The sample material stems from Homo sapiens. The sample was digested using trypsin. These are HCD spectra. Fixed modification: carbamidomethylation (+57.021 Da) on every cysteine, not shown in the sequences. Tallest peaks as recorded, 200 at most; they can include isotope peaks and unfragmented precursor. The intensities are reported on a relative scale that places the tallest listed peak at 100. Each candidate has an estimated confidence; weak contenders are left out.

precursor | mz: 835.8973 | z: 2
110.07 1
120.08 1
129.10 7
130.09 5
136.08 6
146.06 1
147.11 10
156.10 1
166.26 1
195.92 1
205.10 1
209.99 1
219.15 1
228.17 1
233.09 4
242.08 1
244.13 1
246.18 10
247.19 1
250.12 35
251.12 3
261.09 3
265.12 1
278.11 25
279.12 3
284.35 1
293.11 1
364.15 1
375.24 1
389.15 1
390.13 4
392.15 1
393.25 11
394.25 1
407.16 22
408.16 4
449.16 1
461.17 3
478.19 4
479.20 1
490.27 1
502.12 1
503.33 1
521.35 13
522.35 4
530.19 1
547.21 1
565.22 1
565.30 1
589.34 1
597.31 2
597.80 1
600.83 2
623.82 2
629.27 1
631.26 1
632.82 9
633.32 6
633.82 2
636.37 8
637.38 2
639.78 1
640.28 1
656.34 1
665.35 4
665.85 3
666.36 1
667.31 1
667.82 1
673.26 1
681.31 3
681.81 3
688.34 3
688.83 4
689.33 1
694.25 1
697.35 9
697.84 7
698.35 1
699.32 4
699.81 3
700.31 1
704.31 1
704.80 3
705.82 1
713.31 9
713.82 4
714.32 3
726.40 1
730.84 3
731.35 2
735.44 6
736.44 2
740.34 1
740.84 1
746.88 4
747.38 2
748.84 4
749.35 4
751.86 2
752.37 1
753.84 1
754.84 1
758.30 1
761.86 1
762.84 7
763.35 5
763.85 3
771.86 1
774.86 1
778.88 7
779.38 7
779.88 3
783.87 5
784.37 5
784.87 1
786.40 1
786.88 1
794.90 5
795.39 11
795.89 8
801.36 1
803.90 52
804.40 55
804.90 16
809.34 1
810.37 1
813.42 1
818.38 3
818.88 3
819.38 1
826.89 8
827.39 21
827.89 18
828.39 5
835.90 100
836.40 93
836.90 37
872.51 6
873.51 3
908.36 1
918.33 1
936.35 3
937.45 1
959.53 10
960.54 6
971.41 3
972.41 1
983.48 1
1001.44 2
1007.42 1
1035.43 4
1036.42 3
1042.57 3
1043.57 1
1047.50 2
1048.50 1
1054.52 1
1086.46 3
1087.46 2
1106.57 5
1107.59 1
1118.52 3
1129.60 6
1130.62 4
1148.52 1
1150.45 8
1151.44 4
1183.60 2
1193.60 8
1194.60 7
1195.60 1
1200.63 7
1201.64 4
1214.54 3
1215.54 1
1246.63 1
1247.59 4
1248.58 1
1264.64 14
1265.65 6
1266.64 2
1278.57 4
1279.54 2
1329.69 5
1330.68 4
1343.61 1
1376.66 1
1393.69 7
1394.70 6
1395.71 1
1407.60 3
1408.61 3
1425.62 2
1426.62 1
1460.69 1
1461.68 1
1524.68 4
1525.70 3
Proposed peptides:
  NYEASM(ox)SHVDKFVK [firm]
Formula: C73H111N19O24S
Calculated monoisotopic mass: 1669.7770 Da
Error: +1.8 ppm
Share of listed intensity explained: 85%
Protein: Inositol polyphosphate-5-phosphatase A (INPP5A, Q14642)
Protein positions: 60-73
Protein's organism: Homo sapiens
Stretches of unproven order: none
Matched peaks:
835.90: p++
836.40: p++ iso1
804.40: p-CH4SO++ iso1
803.90: p-CH4SO++
836.90: p++ iso2
250.12: a2
278.11: b2
407.16: b3
827.39: p-NH3++
827.89: p-NH3++ iso1
804.90: p-CH4SO++ iso2
1264.64: y11
521.35: y4
393.25: y3
246.18: y2
959.53: y8
147.11: y1
632.82: y11++
713.31: b12++
697.35: y12++
826.89: p-H2O++
1193.60: y10
636.37: y5
1150.45: b10
129.10: y1-H2O
697.84: y12++ iso1
1200.63: y11-CH4SO
778.88: y13++
1393.69: y12
762.84: b13++
779.38: y13++ iso1
1194.60: y10 iso1
136.08: immonium Y
1265.65: y11 iso1
1394.70: y12 iso1
960.54: y8 iso1
633.32: y11++ iso1
735.44: y6
1129.60: y10-CH4SO
872.51: y7
763.35: b13++ iso1
828.39: p-NH3++ iso2
1106.57: y9
1329.69: y12-CH4SO
130.09: y1-NH3
713.82: b12++ iso1
1035.43: b9
688.83: y12-NH3++
408.16: b3 iso1
746.88: y13-CH4SO++
390.13: b3-NH3
665.35: y12-CH4SO++
1524.68: b13
1201.64: y11-CH4SO iso1
522.35: y4 iso1
478.19: b4
936.35: b8
873.51: y7 iso1
665.85: y12-CH4SO++ iso1
763.85: b13++ iso2
251.12: a2 iso1
261.09: b2-NH3
1525.70: b13 iso1
1407.60: b12-H2O
688.34: y12-H2O++
1042.57: y9-CH4SO
461.17: b4-NH3
714.32: b12++ iso2
1408.61: b12-H2O iso1
704.80: b12-NH3++
779.88: y13++ iso2
1214.54: b11-CH4SO
279.12: b2 iso1
1425.62: b12
747.38: y13-CH4SO++ iso1
633.82: y11++ iso2
637.38: y5 iso1
597.31: y10++
600.83: y11-CH4SO++
623.82: y11-H2O++
389.15: b3-H2O
1215.54: b11-CH4SO iso1
394.25: y3 iso1
1461.68: b13-CH4SO iso1
490.27: int(VDKF)
1460.69: b13-CH4SO
547.21: b5-H2O
1007.42: a9
293.11: int(YE)
364.15: int(YEA)
1043.57: y9-CH4SO iso1
228.17: y2-H2O
1395.71: y12 iso2
565.30: y10-CH4SO++
639.78: b11++
704.31: b12-H2O++
120.08: immonium F
479.20: b4 iso1
753.84: b13-H2O++
631.26: b11-NH3++
908.36: a8
1195.60: y10 iso2
1246.63: y11-H2O
503.33: y4-H2O
1426.62: b12 iso1
1376.66: y12-NH3
694.25: b6-H2O
375.24: y3-H2O
247.19: y2 iso1
689.33: y12-NH3++ iso1
698.35: y12++ iso2
597.80: y10++ iso1
640.28: b11++ iso1
244.13: int(DK)
110.07: immonium H
265.12: int(YE-CO)